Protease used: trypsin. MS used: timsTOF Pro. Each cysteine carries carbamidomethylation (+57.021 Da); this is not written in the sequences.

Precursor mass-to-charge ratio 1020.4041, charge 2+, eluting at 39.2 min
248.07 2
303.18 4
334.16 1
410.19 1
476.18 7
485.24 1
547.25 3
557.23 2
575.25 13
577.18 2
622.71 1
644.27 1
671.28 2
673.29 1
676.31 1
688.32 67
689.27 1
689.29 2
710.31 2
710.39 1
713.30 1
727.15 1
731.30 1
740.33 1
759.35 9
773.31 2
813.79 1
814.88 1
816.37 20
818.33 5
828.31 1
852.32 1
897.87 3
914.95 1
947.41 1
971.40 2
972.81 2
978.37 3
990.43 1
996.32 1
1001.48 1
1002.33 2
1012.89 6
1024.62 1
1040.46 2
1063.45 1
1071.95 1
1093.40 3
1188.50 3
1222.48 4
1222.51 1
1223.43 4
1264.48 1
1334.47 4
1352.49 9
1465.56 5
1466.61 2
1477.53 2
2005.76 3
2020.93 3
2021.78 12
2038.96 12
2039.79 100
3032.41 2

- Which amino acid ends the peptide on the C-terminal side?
  That is arginine (R).

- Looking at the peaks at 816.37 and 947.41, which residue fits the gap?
  Difference 131.04, in line with methionine (M) (residue mass 131.04).

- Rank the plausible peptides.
  #1 SCIDVNECDMGAPCQQR (99%)

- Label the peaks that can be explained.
  y2 (303.18), y5 (688.32), y6 (759.35), y7 (816.37), y8 (947.41), y10 (1222.48), y12 (1465.56), b2 (248.07), b4 (476.18), b5 (575.25), b6 (689.29), b7 (818.33), b8 (978.37), b9 (1093.40), b12 (1352.49), b5-H2O (557.23), b6-H2O (671.28), b12-H2O (1334.47), a5 (547.25), precursor (2039.79)

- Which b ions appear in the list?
  b2, b4, b5, b6, b7, b8, b9 and b12.

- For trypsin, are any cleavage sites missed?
  Zero missed sites.